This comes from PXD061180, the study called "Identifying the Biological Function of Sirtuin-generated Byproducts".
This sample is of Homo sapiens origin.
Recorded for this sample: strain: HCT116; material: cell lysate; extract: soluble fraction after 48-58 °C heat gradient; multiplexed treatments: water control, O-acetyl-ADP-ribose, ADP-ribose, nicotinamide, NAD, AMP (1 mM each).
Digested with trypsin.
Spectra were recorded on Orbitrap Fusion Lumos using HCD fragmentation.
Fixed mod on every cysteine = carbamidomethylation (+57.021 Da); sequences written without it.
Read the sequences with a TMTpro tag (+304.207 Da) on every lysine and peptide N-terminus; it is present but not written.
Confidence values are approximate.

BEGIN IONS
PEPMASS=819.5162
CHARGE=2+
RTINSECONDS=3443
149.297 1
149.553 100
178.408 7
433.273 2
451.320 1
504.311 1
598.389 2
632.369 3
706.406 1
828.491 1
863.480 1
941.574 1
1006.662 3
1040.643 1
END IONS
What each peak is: 451.320 is y1, 598.389 is y2, 1006.662 is y6, 433.273 is b1, 504.311 is b2, 632.369 is b3, 828.491 is b5, 941.574 is b6, 1040.643 is b7
Peptide call: QAQPVLVFK
Match probability: 90%
Mods: only the fixed ones | Chemical formula: C65[13C]14H130N14[15N]4O18 | Protein: Aspartate aminotransferase, cytoplasmic (GOT1, P17174) | Location: 12-20 | Neutral mass: 1637.018 Da | Peptide ends: one end was not made by the enzyme